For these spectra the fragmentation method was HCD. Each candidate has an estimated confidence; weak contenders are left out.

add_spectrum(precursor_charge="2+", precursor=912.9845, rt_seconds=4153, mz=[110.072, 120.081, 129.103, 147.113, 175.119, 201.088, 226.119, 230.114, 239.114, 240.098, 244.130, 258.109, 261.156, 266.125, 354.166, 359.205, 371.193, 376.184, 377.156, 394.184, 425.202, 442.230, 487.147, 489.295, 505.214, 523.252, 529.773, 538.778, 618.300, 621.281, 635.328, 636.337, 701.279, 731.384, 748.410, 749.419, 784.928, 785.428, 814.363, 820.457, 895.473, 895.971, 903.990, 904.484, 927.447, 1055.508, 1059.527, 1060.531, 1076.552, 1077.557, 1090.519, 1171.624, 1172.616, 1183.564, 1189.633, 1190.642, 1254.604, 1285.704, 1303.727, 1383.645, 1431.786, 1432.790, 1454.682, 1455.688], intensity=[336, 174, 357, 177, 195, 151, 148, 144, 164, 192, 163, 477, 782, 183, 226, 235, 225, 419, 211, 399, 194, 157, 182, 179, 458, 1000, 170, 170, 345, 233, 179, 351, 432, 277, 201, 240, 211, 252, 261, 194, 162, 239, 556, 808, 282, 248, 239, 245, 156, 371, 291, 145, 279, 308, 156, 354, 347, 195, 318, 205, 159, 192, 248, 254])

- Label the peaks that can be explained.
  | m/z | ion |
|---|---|
| 147.113 | y1 +K |
| 261.156 | y2 +N |
| 376.184 | y3 +D |
| 523.252 | y4 +F |
| 636.337 | y5 +I |
| 749.419 | y6 +L |
| 820.457 | y7 +A |
| 1077.557 | y9 +QE |
| 1190.642 | y10 +I |
| 1303.727 | y11 +L |
| 1431.786 | y12 +Q |
| 784.928 | y13++ +H |
| 394.184 | b3 +QQH |
| 635.328 | b5 +QL |
| 748.410 | b6 +I |
| 1076.552 | b9 +QEA |
| 538.778 | b9++ |
| 1189.633 | b10 +L |
| 129.103 | y1-H2O |
| 244.130 | y2-NH3 |
| 1060.531 | y9-NH3 |
| 239.114 | b2-H2O |
| 240.098 | b2-NH3 |
| 377.156 | b3-NH3 |
| 505.214 | b4-NH3 |
| 618.300 | b5-NH3 |
| 731.384 | b6-NH3 |
| 1059.527 | b9-NH3 |
| 529.773 | b9-H2O++ |
| 1171.624 | b10-H2O |
| 1172.616 | b10-NH3 |
| 201.088 | internal EA |
| 230.114 | internal QE-CO |
| 258.109 | internal QE |
| 266.125 | internal QH |
| 371.193 | internal IQE |
| 442.230 | internal IQEA |
| 110.072 | imm H |
| 120.081 | imm F |
| 785.428 | y13++ 13C |
| 1432.790 | y12 13C |

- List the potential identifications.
  QQHQLIQEALIFDNK
How sure: 99%

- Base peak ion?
  m/z 523.252 is due to y4, that is, the last 4 residues (FDNK), charge 1+.

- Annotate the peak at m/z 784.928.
  The peak at m/z 784.928 is y13++: the last 13 residues (HQLIQEALIFDNK), charge 2+.

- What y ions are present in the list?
  y1, y2, y3, y4, y5, y6, y7, y9, y10, y11, y12 and y13.